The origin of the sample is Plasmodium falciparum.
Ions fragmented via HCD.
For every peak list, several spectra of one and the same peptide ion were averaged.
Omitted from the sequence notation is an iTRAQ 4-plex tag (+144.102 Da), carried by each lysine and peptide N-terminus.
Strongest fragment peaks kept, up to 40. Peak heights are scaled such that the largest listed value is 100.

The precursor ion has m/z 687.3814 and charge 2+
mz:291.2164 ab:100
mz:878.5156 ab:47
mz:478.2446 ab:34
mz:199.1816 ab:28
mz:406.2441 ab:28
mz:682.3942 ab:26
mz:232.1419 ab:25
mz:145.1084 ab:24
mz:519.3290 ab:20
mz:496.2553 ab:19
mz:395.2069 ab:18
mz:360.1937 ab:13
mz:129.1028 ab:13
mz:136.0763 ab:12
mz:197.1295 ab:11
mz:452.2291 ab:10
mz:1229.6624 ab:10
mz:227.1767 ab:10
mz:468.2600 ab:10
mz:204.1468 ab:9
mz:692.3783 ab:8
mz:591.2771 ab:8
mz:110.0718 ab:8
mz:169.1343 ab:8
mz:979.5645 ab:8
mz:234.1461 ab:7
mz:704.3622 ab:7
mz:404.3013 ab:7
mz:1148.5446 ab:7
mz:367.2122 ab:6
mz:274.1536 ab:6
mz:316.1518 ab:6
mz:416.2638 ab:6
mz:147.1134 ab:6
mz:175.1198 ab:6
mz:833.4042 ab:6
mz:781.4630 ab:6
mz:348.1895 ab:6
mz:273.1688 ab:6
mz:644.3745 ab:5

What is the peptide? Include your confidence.
SYTPVYIDK, probability 0.99

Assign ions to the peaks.
immonium Y 136.08
whole tag 145.11
internal PV-CO 169.13
internal PV 197.13
a1 204.15
b1 232.14
y1 291.22
internal PVY 360.19
a2 367.21
b2 395.21
y2 406.24
a3 468.26
b3-H2O 478.24
b3 496.26
y3 519.33
y4 682.39
b5 692.38
y5 781.46
y6 878.52
y7 979.56